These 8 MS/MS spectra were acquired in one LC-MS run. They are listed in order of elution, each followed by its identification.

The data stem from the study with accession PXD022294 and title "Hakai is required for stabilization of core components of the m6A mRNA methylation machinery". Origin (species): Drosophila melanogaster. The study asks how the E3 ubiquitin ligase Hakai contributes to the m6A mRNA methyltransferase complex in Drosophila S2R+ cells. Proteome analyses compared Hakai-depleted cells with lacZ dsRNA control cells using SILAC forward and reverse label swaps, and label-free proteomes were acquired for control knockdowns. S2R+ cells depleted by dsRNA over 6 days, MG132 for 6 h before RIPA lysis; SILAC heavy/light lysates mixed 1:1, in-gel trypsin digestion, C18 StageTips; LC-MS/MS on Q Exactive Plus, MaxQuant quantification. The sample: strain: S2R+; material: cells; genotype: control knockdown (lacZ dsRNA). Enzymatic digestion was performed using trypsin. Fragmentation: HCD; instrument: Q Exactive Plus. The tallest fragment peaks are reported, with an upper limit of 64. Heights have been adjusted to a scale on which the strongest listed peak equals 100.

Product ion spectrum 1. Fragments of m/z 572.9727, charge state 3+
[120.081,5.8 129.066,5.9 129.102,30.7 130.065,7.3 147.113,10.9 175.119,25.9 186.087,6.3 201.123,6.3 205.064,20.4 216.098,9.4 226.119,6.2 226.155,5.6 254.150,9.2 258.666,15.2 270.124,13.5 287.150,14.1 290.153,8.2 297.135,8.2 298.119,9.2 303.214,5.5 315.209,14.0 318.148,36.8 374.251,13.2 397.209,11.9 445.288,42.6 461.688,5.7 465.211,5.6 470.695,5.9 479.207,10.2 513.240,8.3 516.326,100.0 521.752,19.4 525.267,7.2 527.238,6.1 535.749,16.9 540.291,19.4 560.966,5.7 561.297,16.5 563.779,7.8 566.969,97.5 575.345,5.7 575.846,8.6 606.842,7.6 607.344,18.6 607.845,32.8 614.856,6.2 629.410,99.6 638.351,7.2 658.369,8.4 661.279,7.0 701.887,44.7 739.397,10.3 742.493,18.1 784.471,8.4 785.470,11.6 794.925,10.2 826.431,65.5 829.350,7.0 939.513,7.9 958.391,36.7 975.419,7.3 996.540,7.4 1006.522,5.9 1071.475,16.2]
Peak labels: 175.119 (y1+ +R), 303.214 (y2+ +K), 374.251 (y3+ +A), 445.288 (y4+ +A), 516.326 (y5+ +A), 258.666 (y5++), 629.410 (y6+ +I), 315.209 (y6++), 742.493 (y7+ +I), 614.856 (y11++), 658.369 (y12++ +S), 701.887 (y13++ +S), 794.925 (y14++ +W), 975.419 (b8+), 297.135 (b2-H2O+), 298.119 (b2-NH3+), 829.350 (b7-NH3+), 958.391 (b8-NH3+), 479.207 (b8-H2O++), 1071.475 (b9-NH3+), 535.749 (b9-H2O++), 287.150 (a2+), 566.969 (prec-H2O+++)
Top candidate: QWSSKDNEIIAAAKR
P(correct): 0.99
Formula: C74H121N23O24 | Theoretical neutral mass: 1715.8955 Da | From protein: Vinculin (Vinc, O46037) | Taxon: Drosophila melanogaster | Neutral mass: 1715.896 Da
Likely co-fragmented peptide: M[Oxidation]GISTLQSYK, 2+, precursor 572.29. Ions: 147.113 (y1+), 205.064 (b2+), 318.148 (b3+), 397.209 (y3+), 525.267 (y4+), 638.351 (y5+), 739.397 (y6+), 826.431 (y7+), 939.513 (y8+), 996.540 (y9+)

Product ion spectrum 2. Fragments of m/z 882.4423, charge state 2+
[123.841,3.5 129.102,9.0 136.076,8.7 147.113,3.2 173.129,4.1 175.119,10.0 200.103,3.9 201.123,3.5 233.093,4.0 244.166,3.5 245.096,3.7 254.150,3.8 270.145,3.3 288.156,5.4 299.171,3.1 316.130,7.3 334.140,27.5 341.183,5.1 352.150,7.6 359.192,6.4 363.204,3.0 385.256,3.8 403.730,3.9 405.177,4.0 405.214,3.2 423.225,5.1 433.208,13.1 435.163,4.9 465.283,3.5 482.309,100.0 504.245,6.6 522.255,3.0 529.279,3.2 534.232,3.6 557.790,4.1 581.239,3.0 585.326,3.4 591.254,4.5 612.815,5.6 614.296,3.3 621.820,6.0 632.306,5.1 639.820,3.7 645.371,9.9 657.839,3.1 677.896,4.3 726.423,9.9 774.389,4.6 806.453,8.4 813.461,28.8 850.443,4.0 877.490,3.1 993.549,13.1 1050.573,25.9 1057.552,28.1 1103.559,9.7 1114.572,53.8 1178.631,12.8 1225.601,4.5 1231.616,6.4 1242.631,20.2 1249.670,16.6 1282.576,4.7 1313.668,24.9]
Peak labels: 175.119 (y1+ +R), 385.256 (y3+ +PL), 482.309 (y4+ +P), 645.371 (y5+ +Y), 813.461 (y7+ +PA), 1057.552 (y9+ +PM[Oxidation]), 529.279 (y9++), 1114.572 (y10+ +G), 557.790 (y10++), 1242.631 (y11+ +Q), 621.820 (y11++), 1313.668 (y12+ +A), 352.150 (b3+ +YST), 522.255 (b5+ +VA), 1282.576 (b12+), 465.283 (y4-NH3+), 993.549 (y9-CH4SO+), 1050.573 (y10-CH4SO+), 1178.631 (y11-CH4SO+), 1225.601 (y11-NH3+), 1249.670 (y12-CH4SO+), 233.093 (b2-H2O+), 334.140 (b3-H2O+), 433.208 (b4-H2O+), 504.245 (b5-H2O+), 632.306 (b6-H2O+), 850.443 (prec-CH4SO++), 173.129 (TV-CO internal), 200.103 (AQ internal), 201.123 (TV internal), 245.096 (PM[Oxidation] internal), 270.145 (STV-H2O internal), 288.156 (STV internal), 299.171 (VAQ internal), 359.192 (STVA internal), 136.076 (imm(Y))
Top candidate: YSTVAQGPM[Oxidation]PAYPPLR
P(correct): 0.99
Formula: C80H122N20O23S | Theoretical neutral mass: 1762.8712 Da | From protein: 5'-3' exoribonuclease 1 (pcm, Q9XZU2) | Taxon: Drosophila melanogaster | Neutral mass: 1762.870 Da

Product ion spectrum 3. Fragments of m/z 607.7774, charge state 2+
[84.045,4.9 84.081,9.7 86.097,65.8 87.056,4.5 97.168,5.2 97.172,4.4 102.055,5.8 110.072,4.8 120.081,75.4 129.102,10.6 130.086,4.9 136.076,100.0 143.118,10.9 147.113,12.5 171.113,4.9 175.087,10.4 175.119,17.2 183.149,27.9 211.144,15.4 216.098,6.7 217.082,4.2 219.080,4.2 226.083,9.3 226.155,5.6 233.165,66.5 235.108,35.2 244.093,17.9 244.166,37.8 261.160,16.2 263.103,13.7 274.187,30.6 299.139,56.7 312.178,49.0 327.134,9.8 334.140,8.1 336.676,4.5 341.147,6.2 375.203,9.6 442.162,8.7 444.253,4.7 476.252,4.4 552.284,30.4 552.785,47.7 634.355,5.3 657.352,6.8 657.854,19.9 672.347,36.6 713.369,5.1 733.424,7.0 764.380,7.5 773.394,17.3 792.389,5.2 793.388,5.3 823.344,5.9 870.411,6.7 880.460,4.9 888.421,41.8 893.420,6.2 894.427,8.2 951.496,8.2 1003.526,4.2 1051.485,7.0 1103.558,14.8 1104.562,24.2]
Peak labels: 175.119 (y1+ +R), 274.187 (y2+ +V), 672.347 (y5+ +PWD), 336.676 (y5++), 773.394 (y6+ +T), 888.421 (y7+ +D), 1051.485 (y8+ +Y), 327.134 (b2+ +YY), 442.162 (b3+ +D), 870.411 (y7-H2O+), 299.139 (a2+), 136.076 (imm(Y))
Top candidate: YYDTPWDVR
P(correct): 0.99
Formula: C57H75N13O17 | Theoretical neutral mass: 1213.5404 Da | From protein: tRNA (32-2'-O)-methyltransferase regulator THADA (THADA, Q9VWB9) | Taxon: Drosophila melanogaster | Neutral mass: 1213.540 Da
Likely co-fragmented peptide: DFAM[Oxidation]VNYIPK, 2+, precursor 607.30. Ions: 147.113 (y1+), 244.166 (y2+), 263.103 (b2+), 334.140 (b3+), 634.355 (y5+), 733.424 (y6+), 880.460 (y7+), 951.496 (y8+)

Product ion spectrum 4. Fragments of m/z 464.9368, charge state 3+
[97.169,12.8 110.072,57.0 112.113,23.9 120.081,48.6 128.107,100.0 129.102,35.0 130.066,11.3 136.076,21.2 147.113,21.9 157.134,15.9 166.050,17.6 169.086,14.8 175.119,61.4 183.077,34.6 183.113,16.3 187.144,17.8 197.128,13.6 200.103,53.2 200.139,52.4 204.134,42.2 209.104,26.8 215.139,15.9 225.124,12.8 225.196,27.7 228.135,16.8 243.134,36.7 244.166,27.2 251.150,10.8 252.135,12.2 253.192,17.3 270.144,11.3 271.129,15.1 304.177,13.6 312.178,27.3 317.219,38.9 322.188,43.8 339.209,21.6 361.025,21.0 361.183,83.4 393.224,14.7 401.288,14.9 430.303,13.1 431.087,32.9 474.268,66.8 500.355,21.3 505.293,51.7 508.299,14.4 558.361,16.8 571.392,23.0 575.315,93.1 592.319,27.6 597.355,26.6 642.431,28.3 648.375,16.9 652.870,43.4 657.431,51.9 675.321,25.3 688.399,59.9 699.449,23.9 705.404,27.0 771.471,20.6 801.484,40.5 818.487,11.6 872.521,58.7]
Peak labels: 175.119 (y1+ +R), 361.183 (y3+ +GE), 474.268 (y4+ +L), 575.315 (y5+ +T), 688.399 (y6+ +L), 801.484 (y7+ +L), 872.521 (y8+ +A), 505.293 (y9++ +H), 597.355 (y11++ +AL), 200.103 (b2+ +AQ), 592.319 (b6+), 705.404 (b7+ +L), 818.487 (b8+ +L), 652.870 (y12-NH3++), 183.077 (b2-NH3+), 508.299 (b10-NH3++), 187.144 (LT-CO internal), 197.128 (LT-H2O internal), 209.104 (HA internal), 215.139 (LT internal), 251.150 (LH internal), 322.188 (ALH internal), 393.224 (ALHA internal), 110.072 (imm(H))
Top candidate: AQALHALLTLGER
P(correct): 0.99
Formula: C61H105N19O18 | Theoretical neutral mass: 1391.7885 Da | From protein: Integrator complex subunit 4 (IntS4, Q9W3E1) | Taxon: Drosophila melanogaster | Neutral mass: 1391.789 Da

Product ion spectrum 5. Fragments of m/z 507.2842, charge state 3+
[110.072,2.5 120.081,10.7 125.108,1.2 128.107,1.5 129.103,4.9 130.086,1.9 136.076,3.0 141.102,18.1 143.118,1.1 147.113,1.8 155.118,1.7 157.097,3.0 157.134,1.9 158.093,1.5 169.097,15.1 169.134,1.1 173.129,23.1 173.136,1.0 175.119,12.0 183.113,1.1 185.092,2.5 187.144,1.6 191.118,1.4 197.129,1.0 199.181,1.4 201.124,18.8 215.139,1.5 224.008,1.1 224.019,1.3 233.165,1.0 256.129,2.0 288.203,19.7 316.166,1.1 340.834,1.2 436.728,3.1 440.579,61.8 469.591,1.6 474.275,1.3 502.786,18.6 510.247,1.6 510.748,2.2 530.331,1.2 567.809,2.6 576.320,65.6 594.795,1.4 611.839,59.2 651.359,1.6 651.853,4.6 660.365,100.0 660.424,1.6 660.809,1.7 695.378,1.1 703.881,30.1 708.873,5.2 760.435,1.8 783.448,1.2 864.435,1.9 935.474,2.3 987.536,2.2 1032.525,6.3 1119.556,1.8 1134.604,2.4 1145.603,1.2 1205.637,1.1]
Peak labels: 175.119 (y1+ +R), 288.203 (y2+ +L), 530.331 (y4+ +LE), 474.275 (y7++ +FNR), 502.786 (y8++ +G), 576.320 (y9++ +F), 611.839 (y10++ +A), 660.365 (y11++ +P), 440.579 (y11+++), 703.881 (y12++ +S), 469.591 (y12+++), 201.124 (b2+ +IS), 158.093 (y1-NH3+), 783.448 (y6-NH3+), 987.536 (y8-NH3+), 1134.604 (y9-NH3+), 567.809 (y9-NH3++), 1205.637 (y10-NH3+), 651.359 (y11-H2O++), 651.853 (y11-NH3++), 183.113 (b2-H2O+), 173.129 (a2+), 141.102 (PA-CO internal), 157.097 (SP-CO internal), 169.097 (PA internal), 185.092 (SP internal), 256.129 (SPA internal), 316.166 (PAF internal), 120.081 (imm(F))
Top candidate: ISPAFGFNRLELR
P(correct): 0.99
Formula: C70H110N20O18 | Theoretical neutral mass: 1518.8307 Da | Neutral mass: 1518.831 Da

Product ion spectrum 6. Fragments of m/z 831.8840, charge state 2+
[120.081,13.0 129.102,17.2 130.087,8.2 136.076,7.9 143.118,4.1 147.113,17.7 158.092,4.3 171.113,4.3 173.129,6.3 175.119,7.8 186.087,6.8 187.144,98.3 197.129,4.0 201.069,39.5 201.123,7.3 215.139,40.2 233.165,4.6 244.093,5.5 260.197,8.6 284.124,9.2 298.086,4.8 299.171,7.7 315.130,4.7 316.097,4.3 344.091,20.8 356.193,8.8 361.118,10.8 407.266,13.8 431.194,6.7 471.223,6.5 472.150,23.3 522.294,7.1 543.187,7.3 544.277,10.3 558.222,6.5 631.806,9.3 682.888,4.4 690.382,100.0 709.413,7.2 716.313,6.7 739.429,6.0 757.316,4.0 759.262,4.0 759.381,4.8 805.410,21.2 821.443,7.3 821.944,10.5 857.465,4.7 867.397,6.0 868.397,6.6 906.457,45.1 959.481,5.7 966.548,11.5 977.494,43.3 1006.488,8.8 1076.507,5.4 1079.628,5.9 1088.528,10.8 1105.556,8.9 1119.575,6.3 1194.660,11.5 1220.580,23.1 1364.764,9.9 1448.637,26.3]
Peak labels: 147.113 (y1+ +K), 260.197 (y2+ +I), 407.266 (y3+ +F), 522.294 (y4+ +D), 690.382 (y6+ +PA), 805.410 (y7+ +D), 906.457 (y8+ +T), 977.494 (y9+ +A), 1105.556 (y10+ +Q), 1220.580 (y11+ +D), 1448.637 (y12+ +C[Nethylmaleimide]), 215.139 (b2+ +TL), 558.222 (b4+ +C[Nethylmaleimide]D), 757.316 (b6+ +QA), 129.102 (y1-H2O+), 130.087 (y1-NH3+), 959.481 (y9-H2O+), 1088.528 (y10-NH3+), 544.277 (y10-H2O++), 716.313 (y12-NH3++), 197.129 (b2-H2O+), 187.144 (a2+), 244.093 (DQ internal), 284.124 (DPA internal), 315.130 (DQA internal), 316.097 (C[Nethylmaleimide]D-CO internal), 344.091 (C[Nethylmaleimide]D internal), 431.194 (PADF internal), 472.150 (C[Nethylmaleimide]DQ internal), 543.187 (C[Nethylmaleimide]DQA internal), 120.081 (imm(F))
Top candidate: TLC[Nethylmaleimide]DQATDPADFIK
P(correct): 0.99
Formula: C72H111N17O26S | Theoretical neutral mass: 1661.7607 Da | From protein: Vinculin (Vinc, O46037) | Taxon: Drosophila melanogaster | Neutral mass: 1661.753 Da

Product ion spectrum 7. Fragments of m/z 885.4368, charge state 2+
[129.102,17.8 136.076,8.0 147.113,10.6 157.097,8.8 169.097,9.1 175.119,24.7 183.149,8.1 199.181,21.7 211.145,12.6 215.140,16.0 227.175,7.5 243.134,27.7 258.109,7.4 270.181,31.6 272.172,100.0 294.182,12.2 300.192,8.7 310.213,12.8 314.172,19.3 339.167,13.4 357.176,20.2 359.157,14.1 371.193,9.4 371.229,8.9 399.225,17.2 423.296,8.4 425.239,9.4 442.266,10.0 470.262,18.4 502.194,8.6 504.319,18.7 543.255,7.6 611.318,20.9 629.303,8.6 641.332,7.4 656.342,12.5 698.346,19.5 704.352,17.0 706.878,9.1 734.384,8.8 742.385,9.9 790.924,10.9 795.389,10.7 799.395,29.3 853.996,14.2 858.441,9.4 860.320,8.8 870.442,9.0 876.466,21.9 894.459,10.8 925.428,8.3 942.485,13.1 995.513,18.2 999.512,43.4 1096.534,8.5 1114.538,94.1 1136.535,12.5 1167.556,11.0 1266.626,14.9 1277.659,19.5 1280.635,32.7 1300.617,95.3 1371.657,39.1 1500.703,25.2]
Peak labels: 175.119 (y1+ +R), 611.318 (y5+), 698.346 (y6+ +S), 799.395 (y7+ +T), 999.512 (y9+ +IS), 1114.538 (y10+ +D), 1300.617 (y11+ +W), 1371.657 (y12+ +A), 1500.703 (y13+ +E), 157.097 (b2+ +GV), 270.181 (b3+ +I), 399.225 (b4+ +E), 470.262 (b5+ +A), 656.342 (b6+ +W), 1096.534 (y10-H2O+), 129.102 (a2+), 371.229 (a4+), 442.266 (a5+), 215.140 (IE-CO internal), 243.134 (IE internal), 314.172 (IEA internal), 502.194 (EAWD internal), 136.076 (imm(Y))
Top candidate: GVIEAWDISTSYTTAR
P(correct): 0.99
Formula: C78H120N20O27 | Theoretical neutral mass: 1768.8632 Da | From protein: Nuclear pore complex protein Nup154 (Nup154, Q9V463) | Taxon: Drosophila melanogaster | Neutral mass: 1768.859 Da

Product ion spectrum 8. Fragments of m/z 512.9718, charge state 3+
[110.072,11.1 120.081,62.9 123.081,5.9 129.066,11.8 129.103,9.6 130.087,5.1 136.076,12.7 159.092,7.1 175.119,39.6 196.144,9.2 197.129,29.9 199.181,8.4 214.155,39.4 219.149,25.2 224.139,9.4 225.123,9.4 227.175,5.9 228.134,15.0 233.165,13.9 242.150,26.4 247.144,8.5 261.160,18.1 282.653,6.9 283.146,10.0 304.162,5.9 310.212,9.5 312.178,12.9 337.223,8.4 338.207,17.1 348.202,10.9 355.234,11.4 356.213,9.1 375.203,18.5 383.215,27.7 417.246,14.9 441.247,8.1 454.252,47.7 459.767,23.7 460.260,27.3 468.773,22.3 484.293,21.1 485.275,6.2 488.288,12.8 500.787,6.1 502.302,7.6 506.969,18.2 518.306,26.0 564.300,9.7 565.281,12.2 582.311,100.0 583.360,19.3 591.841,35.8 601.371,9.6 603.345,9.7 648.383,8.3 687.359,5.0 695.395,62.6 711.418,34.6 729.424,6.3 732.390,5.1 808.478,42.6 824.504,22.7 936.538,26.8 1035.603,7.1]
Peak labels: 175.119 (y1+ +R), 312.178 (y2+ +H), 383.215 (y3+ +A), 454.252 (y4+ +A), 582.311 (y5+ +Q), 695.395 (y6+ +L), 348.202 (y6++), 808.478 (y7+ +L), 936.538 (y8+ +Q), 468.773 (y8++), 1035.603 (y9+ +V), 518.306 (y9++), 591.841 (y10++ +F), 648.383 (y11++ +I), 242.150 (b2+ +QL), 355.234 (b3+ +I), 502.302 (b4+ +F), 601.371 (b5+ +V), 729.424 (b6+ +Q), 565.281 (y5-NH3+), 283.146 (y5-NH3++), 460.260 (y8-NH3++), 224.139 (b2-H2O+), 225.123 (b2-NH3+), 337.223 (b3-H2O+), 338.207 (b3-NH3+), 484.293 (b4-H2O+), 485.275 (b4-NH3+), 583.360 (b5-H2O+), 711.418 (b6-H2O+), 824.504 (b7-H2O+), 214.155 (a2+), 506.969 (prec-H2O+++), 199.181 (LI-CO internal), 219.149 (FV-CO internal), 227.175 (LI internal), 228.134 (VQ internal), 233.165 (IF-CO internal), 247.144 (FV internal), 261.160 (IF internal), 375.203 (FVQ internal), 488.288 (IFVQ internal), 110.072 (imm(H)), 120.081 (imm(F))
Top candidate: QLIFVQLLQAAHR
P(correct): 0.99
Formula: C71H117N21O17 | Theoretical neutral mass: 1535.8936 Da | From protein: Inositol 1,4,5-trisphosphate receptor (Itpr, P29993) | Taxon: Drosophila melanogaster | Neutral mass: 1535.894 Da